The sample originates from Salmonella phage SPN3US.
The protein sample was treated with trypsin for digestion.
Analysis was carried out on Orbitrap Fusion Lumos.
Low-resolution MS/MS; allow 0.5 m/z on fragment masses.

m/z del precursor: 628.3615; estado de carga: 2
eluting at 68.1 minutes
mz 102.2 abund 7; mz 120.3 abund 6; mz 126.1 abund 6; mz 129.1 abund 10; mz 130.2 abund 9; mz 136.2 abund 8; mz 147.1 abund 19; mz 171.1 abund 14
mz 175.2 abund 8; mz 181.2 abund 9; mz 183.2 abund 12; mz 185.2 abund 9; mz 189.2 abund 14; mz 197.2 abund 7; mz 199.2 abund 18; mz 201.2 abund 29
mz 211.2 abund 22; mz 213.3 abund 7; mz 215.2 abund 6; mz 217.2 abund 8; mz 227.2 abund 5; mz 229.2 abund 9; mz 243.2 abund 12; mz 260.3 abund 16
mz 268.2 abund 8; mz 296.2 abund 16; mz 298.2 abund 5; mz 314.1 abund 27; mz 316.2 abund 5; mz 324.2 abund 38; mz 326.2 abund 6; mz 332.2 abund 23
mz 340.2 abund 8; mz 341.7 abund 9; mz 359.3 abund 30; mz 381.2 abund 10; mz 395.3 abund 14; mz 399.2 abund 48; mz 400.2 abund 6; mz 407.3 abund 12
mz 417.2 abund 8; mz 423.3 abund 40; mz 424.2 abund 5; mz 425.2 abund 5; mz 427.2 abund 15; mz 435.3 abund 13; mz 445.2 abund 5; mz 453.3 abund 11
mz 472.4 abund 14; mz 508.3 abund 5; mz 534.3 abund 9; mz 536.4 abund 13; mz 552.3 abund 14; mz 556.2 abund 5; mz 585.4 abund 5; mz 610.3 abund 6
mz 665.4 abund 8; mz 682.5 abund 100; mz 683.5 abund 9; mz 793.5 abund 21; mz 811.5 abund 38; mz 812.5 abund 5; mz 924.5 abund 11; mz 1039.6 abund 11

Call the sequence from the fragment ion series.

Neutral precursor mass: 1254.708 Da, from m/z 628.3615 at charge 2+.

y ions in order from the C-terminus, measured from water plus a proton (19.018):
y1 147.1: +128.1 = K/Q
y2 260.3: +113.2 = L/I
y3 359.3: +99.0 = V
y4 472.4: +113.1 = L/I
y5 585.4: +113.0 = L/I
y6 682.5: +97.1 = P
y7 811.5: +129.0 = E
y8 924.5: +113.0 = L/I
y9 1039.6: +115.1 = D
From the last y ion up to MH+: 216.1 = possibly D + T, or E + S (order not shown)

From a start of one proton (1.007), the b ions read from the N-terminal end:
b2 217.2: +216.2 = possibly D + T, or E + S (order not shown)
b3 332.2: +115.0 = D
b4 445.2: +113.0 = L/I

Partial sequence: [gap 216.2]DLEPLLVL(K/Q). L is written for L/I.

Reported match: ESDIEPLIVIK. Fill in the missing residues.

ES weighs 216.075, for the gap of 216.2.
Peptide mass: 1254.707 Da (calculated).

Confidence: confident
Assigned peaks: 129.1 = y1-18, 147.1 = y1, 189.2 = a2, 199.2 = b2-18, 217.2 = b2, 243.2 = y2-17, 260.3 = y2, 314.1 = b3-18, 332.2 = b3, 341.7 = y6^2+, 359.3 = y3, 417.2 = a4, 427.2 = b4-18, 445.2 = b4, 472.4 = y4, 556.2 = b5-18, 585.4 = y5, 665.4 = y6-17, 682.5 = y6, 683.5 = y6 M+1, 793.5 = y7-18, 811.5 = y7, 812.5 = y7 M+1, 924.5 = y8, 1039.6 = y9